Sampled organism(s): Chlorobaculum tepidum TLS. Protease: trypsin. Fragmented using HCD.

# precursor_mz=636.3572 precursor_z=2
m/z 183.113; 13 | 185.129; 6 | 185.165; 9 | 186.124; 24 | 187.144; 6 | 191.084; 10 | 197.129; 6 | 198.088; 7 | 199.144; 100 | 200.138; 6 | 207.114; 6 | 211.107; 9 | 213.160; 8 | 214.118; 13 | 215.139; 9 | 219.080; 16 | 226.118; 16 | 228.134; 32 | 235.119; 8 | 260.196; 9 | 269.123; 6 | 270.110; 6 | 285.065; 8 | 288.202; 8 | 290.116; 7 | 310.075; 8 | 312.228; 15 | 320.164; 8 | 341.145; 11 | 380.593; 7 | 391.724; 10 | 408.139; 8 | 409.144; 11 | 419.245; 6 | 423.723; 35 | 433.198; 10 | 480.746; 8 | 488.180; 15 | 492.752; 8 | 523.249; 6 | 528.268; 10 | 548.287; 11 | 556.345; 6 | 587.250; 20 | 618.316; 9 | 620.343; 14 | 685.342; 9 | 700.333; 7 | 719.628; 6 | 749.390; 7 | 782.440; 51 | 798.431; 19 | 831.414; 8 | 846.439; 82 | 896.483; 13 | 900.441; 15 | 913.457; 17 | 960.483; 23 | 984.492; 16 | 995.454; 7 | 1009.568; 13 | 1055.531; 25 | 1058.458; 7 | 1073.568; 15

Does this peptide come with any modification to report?
Yes, modified as follows: oxidation on M8.

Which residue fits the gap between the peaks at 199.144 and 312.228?
The interval measures 113.084 and matches leucine or isoleucine (L/I), residue mass 113.084.

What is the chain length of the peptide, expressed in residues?
It contains 11 residues.

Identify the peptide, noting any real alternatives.
#1 VVLNPENM[Oxidation]VIK (prob. 0.99)

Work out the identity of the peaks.
y2: 260.196
y5: 620.343
y6: 749.390
y7: 846.439
y7++: 423.723
y8: 960.483
y8++: 480.746
y9: 1073.568
b2: 199.144
b3: 312.228
y5-CH4SO: 556.345
y7-CH4SO: 782.440
y7-CH4SO++: 391.724
y8-CH4SO: 896.483
y9-CH4SO: 1009.568
internal-NPE: 341.145
internal-PENM[Oxidation]: 488.180
internal-PENM[Oxidation]V: 587.250
internal-PENM[Oxidation]VI: 700.333